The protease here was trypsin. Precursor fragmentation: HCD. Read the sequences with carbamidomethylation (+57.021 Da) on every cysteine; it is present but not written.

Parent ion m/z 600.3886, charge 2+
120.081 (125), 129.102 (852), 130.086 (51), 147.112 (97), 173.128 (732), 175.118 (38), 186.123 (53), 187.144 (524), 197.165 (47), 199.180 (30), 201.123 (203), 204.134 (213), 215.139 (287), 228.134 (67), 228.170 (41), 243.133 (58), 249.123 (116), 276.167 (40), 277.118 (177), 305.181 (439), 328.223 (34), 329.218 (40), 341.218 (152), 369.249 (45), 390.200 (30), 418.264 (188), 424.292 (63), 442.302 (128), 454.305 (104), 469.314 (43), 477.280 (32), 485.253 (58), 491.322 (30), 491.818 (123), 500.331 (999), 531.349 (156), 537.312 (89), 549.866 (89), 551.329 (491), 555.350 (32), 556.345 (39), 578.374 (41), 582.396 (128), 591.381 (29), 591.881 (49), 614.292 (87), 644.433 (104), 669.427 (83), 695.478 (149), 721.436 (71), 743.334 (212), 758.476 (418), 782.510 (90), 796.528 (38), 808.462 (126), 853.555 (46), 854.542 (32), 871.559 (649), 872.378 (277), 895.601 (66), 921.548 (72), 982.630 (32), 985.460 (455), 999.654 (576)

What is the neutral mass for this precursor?
In daltons, 1198.763, from (m/z − 1.00728) × 2.

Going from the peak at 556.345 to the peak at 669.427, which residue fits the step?
The observed gap, 113.082, agrees with the residue mass of leucine or isoleucine (L/I), 113.084.

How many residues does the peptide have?
Residue count: 11.

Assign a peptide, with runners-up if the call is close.
TVKLNLLITGK (confidence 0.99)

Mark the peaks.
147.112: y1; 204.134: y2; 305.181: y3; 418.264: y4; 531.349: y5; 644.433: y6; 758.476: y7; 871.559: y8; 999.654: y9; 500.331: y9++; 549.866: y10++; 201.123: b2; 329.218: b3; 442.302: b4; 556.345: b5; 669.427: b6; 782.510: b7; 895.601: b8; 129.102: y1-H2O; 130.086: y1-NH3; 186.123: y2-H2O; 853.555: y8-H2O; 982.630: y9-NH3; 491.322: y9-H2O++; 491.818: y9-NH3++; 424.292: b4-H2O; 173.128: a2; 591.381: prec-H2O++; 591.881: prec-NH3++; 187.144: internal-IT-CO; 215.139: internal-IT; 228.134: internal-LN; 228.170: internal-VK; 328.223: internal-LIT; 341.218: internal-LNL; 454.305: internal-LNLL; 469.314: internal-KLNL

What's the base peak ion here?
At m/z 500.331 the ion is y9++, which denotes the last 9 residues (KLNLLITGK), charge 2+.

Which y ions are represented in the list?
y1, y2, y3, y4, y5, y6, y7, y8, y9 and y10.

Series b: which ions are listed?
b2, b3, b4, b5, b6, b7 and b8.

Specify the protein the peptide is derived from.
Neurexophilin-1 (NXPH1, P58417), residues 130 to 140 (not unique: other genes encoding it, 1).